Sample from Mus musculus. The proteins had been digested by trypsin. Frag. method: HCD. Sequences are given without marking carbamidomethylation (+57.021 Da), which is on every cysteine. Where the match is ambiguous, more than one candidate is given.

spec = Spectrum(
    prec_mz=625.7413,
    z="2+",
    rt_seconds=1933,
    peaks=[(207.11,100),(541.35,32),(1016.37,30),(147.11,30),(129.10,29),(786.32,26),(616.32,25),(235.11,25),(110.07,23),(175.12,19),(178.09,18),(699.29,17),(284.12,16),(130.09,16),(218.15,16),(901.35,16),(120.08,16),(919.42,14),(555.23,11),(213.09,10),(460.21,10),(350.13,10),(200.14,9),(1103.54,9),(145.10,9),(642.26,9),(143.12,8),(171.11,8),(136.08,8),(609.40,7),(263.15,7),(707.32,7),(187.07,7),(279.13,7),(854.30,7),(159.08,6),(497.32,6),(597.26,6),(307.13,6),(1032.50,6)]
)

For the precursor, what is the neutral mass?
1249.468 Da. Working: subtract the proton mass 1.00728 from the m/z, then multiply by 2.

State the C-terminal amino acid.
Arginine, symbol R.

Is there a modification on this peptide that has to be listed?
No, nothing to report.

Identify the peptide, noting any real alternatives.
SFDDSGSGYCR
Confidence in the match: 99%
Lower-ranked matches: none

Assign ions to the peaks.
mz,ion
120.08,imm(F)
136.08,imm(Y)
175.12,y1
207.11,a2
235.11,b2
350.13,b3
555.23,y4
642.26,y5
699.29,y6
786.32,y7
901.35,y8
1016.37,y9

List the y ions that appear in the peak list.
y1, y4, y5, y6, y7, y8 and y9.

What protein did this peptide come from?
Fatty acid synthase (Fasn, P19096), residues 214 to 224.